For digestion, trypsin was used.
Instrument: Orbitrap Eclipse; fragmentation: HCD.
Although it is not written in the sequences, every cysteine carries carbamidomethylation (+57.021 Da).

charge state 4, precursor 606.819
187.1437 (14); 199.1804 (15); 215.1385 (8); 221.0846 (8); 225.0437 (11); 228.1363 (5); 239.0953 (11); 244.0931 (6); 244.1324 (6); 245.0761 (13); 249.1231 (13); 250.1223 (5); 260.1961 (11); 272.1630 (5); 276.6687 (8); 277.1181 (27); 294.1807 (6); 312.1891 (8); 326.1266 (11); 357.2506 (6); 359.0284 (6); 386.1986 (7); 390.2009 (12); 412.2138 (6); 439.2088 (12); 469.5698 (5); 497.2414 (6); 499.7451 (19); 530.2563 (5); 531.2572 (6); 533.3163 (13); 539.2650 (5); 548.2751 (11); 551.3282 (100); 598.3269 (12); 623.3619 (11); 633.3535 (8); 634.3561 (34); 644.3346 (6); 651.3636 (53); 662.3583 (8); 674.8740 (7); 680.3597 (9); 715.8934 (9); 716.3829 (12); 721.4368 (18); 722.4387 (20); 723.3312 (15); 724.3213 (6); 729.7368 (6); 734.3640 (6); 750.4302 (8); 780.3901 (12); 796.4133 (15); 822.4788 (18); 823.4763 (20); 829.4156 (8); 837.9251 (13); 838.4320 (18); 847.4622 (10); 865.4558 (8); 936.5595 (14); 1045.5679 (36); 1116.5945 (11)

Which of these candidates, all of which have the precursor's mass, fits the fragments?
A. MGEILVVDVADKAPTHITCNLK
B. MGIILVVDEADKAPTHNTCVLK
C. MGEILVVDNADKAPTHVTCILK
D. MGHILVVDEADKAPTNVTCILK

MGHILVVDEADKAPTNVTCILK, listed as D.

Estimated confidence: high, 99%
Peak labels:
- b6, 651.3636
- y9, 1045.5679
- y5, 634.3561
- a7, 722.4387
- y15^2 13C, 838.4320
- y3^2, 187.1437
- y15^2, 837.9251
- y4, 533.3163
- b4, 439.2088
- b15-H2O^2, 780.3901
- y2, 260.1961
- y10, 1116.5945
- b3, 326.1266
- y7, 847.4622
- y13^2, 715.8934
- y12^2, 680.3597
- b6-H2O, 633.3535
- b7, 750.4302
- y15-NH3^2, 829.4156
- b8, 865.4558
- int(ADKA), 386.1986